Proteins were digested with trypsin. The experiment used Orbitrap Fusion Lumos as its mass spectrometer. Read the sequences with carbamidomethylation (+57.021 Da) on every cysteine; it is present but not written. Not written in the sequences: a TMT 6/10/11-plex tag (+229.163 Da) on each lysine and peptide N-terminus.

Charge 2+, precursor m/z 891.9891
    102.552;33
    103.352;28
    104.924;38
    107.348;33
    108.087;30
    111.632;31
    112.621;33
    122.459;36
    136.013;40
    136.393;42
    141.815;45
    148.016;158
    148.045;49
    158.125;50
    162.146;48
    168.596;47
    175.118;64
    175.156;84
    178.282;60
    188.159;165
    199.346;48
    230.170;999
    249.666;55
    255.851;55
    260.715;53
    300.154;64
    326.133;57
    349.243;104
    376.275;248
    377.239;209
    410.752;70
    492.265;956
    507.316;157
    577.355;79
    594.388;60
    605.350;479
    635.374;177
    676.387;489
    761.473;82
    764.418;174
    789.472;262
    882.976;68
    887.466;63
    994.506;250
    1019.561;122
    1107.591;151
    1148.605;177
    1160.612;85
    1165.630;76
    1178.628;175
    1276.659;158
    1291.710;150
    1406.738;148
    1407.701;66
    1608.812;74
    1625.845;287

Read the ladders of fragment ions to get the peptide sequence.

With m/z 891.9891 and charge 2+, the precursor has a neutral mass of 1781.964 Da.

We read the y series from the C-terminus, starting from water plus a proton (19.018):
y1 376.275: +357.257 = K(+229.16)
y2 507.316: +131.041 = M
y3 635.374: +128.058 = Q
y4 764.418: +129.044 = E
y6 994.506: +230.088 = a gap consistent with E + T
y7 1107.591: +113.085 = L/I
y8 1178.628: +71.037 = A
y9 1291.710: +113.082 = L/I
y10 1406.738: +115.028 = D
Remainder from the last y ion to MH+: 376.23 = F with the terminal +229.16

b series, read from the N-terminus, beginning at a proton (1.007):
b1 377.239: +376.232 = F with the terminal +229.16
b2 492.265: +115.026 = D
b3 605.350: +113.085 = L/I
b4 676.387: +71.037 = A
b5 789.472: +113.085 = L/I
b7 1019.561: +230.089 = a gap consistent with E + T, or M + V
b8 1148.605: +129.044 = E
b9 1276.659: +128.054 = Q
b10 1407.701: +131.042 = M
Last b -> MH+ - H2O (whole peptide): 357.26 = K(+229.16)

Combined: FDLAL[230.089]EQMK. These steps give only the mass of each gap. Any L could be I.

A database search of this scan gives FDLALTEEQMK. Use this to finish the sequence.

230.089 Da is TE, whose residues add up to 230.090.
The whole peptide comes to 1781.964 Da, against 1781.964 measured.

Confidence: 99%
Matched peaks:
* 230.170 = whole tag
* 492.265 = b2
* 676.387 = b4
* 605.350 = b3
* 789.472 = b5
* 994.506 = y6
* 376.275 = y1
* 377.239 = b1
* 1148.605 = b8
* 635.374 = y3
* 1178.628 = y8
* 764.418 = y4
* 1276.659 = b9
* 507.316 = y2
* 1107.591 = y7
* 1291.710 = y9
* 1406.738 = y10
* 1019.561 = b7
* 349.243 = a1
* 1160.612 = y8-H2O
* 761.473 = a5
* 577.355 = a3
* 882.976 = precursor-H2O^2
* 1407.701 = b10
* 300.154 = int. DLA